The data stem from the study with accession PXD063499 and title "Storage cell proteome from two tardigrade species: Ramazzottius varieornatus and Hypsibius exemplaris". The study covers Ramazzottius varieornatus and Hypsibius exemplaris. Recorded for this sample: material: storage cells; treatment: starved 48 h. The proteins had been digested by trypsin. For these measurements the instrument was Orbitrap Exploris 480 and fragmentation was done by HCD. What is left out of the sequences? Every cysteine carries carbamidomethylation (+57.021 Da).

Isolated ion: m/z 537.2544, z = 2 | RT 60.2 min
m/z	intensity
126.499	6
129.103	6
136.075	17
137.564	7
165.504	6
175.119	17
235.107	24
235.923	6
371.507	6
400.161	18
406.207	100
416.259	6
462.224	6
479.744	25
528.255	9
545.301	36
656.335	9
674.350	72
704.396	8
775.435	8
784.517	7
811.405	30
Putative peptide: DFHEEQIR
Conf.: high
Formula: C46H68N14O16 | Precursor error: +0.4 ppm | Intensity explained: 81% | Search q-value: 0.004 | Protein: ATP synthase F1 subunit epsilon (RvY_18465-1, A0A1D1WBA4) | Protein's organism: Ramazzottius varieornatus | Specificity: one end was not made by the enzyme | Residues the ladder does not order: Q6-I7
Annotated peaks:
y1 175.12
a2 235.11
b3 400.16
y6^2 406.21
y3 416.26
y7^2 479.74
precursor-H2O^2 528.26
y4 545.30
y5-H2O 656.34
y5 674.35
y6 811.41